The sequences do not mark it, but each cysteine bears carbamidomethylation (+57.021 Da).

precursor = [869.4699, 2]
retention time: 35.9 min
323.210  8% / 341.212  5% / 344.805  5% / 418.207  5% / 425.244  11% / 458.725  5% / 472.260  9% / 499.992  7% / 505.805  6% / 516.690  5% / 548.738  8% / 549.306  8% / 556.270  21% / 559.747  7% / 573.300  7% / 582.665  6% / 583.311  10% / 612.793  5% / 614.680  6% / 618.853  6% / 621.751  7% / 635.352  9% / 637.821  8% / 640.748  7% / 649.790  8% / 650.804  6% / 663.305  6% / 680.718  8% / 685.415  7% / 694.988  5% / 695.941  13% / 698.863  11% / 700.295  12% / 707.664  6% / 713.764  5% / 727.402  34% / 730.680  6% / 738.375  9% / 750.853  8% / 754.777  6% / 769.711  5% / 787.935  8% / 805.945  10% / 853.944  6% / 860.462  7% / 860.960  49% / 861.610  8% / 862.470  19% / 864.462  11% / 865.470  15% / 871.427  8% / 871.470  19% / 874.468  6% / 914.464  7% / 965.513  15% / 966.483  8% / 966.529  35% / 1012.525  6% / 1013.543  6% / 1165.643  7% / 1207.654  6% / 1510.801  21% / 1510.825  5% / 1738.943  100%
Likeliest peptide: QVLMTSITHPVIADGR
Estimated probability: 99%
Modified residues: none
Elemental formula: C75H128N22O23S
Mass error: +0.5 ppm
Backbone bonds with an ion: 9 of 15
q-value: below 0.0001
Source protein: Methyl-accepting chemotaxis protein (CCNA_02935, A0A0H3CDH1)
Residues: 193-208
Protein's organism: Caulobacter vibrioides
Observed mass: 1736.925 Da
Marked peaks:
y4: 418.207
y7: 727.402
y8: 864.462
y9: 965.513
y11: 1165.643
y11^2: 583.311
y14: 1510.801
b3: 341.212
b4: 472.260
b5: 573.300
b8: 874.468
b11: 1207.654
b3-18: 323.210
b5-17: 556.270
p-18^2: 860.462
p-17^2: 860.960

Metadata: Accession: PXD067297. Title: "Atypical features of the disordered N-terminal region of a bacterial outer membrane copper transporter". Origin (species): Caulobacter vibrioides NA1000. Conditions of this sample: strain: NA1000; medium: PYE. The proteins underwent trypsin digestion. Note that the instrument was timsTOF Pro.